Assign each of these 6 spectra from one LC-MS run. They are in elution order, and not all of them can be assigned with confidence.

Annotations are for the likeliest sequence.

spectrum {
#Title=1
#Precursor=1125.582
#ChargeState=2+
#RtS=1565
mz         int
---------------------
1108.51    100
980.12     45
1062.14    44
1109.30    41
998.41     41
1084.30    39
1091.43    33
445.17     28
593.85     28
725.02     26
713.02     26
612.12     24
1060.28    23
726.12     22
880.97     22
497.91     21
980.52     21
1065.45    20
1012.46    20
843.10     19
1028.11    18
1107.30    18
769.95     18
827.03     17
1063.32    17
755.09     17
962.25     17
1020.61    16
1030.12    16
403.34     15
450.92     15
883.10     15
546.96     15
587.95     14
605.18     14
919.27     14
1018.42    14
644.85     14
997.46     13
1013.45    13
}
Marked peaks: nothing assigned
Proposed sequence: no reliable match

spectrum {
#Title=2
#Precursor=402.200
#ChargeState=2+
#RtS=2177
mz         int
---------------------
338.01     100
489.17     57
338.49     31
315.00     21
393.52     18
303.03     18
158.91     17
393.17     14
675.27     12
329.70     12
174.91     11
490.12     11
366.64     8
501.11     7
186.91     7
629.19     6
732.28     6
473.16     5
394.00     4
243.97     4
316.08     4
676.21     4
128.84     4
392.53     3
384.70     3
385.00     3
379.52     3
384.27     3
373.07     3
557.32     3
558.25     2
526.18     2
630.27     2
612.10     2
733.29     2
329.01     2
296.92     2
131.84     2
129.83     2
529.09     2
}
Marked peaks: nothing assigned
Proposed sequence: no confident match

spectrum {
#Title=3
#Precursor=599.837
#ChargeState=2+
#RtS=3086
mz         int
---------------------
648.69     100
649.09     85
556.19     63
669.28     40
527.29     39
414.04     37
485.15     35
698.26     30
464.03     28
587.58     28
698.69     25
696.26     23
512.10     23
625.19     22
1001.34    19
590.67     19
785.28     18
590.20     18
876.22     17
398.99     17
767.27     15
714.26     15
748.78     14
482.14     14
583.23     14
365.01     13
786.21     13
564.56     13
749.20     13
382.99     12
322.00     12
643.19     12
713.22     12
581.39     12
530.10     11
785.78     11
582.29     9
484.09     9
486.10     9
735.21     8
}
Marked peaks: 556.19 = y6; 669.28 = y7; 414.04 = y4; 485.15 = y5; 696.26 = b7-18; 512.10 = b5-18; 625.19 = b6-18; 590.67 = precursor-18^2; 785.28 = b8; 398.99 = b4-18; 767.27 = b8-18; 714.26 = b7; 643.19 = b6; 530.10 = b5; 486.10 = y5 M+1
Proposed sequence: ETADLLAAPVAK (90%)
Theoretical neutral mass: 1197.6605 Da

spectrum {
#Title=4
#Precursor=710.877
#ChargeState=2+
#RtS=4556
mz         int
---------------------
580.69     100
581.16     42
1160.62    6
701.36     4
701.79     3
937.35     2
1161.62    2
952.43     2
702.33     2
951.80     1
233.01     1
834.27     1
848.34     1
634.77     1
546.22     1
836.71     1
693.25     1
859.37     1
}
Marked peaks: 580.69 = y11^2; 1160.62 = y11; 701.79 = precursor-18^2; 1161.62 = y11 M+1
Proposed sequence: FIPGFEDQLVGAK (35%)

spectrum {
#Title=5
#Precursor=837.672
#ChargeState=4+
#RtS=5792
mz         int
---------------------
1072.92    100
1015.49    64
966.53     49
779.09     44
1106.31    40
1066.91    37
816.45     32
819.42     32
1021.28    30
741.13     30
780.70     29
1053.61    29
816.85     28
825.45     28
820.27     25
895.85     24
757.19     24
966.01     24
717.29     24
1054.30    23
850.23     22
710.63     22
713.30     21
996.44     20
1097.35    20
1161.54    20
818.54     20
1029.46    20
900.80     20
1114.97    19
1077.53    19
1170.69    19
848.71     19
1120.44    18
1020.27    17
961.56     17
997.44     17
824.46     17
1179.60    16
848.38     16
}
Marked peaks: nothing assigned
Proposed sequence: no confident match

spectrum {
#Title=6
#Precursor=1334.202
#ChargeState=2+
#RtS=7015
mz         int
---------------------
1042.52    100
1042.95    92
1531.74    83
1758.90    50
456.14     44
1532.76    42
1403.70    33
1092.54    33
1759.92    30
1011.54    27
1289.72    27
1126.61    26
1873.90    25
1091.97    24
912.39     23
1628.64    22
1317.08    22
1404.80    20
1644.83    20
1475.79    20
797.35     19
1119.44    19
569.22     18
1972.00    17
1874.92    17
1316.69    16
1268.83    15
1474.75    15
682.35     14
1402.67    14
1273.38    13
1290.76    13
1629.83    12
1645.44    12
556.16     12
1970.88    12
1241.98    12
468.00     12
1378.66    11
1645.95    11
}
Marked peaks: nothing assigned
Proposed sequence: no confident match

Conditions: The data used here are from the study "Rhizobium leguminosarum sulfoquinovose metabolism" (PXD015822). The sample comes from Rhizobium cf. leguminosarum. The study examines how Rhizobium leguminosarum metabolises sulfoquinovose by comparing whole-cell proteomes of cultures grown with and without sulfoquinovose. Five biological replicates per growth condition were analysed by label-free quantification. Recorded for this sample: material: whole cell lysate; treatment: sulfoquinovose. Enzyme: trypsin. The fragmentation method was CID, and the measurements were made on LTQ Orbitrap Elite. Fragment m/z values are accurate only to about 0.5.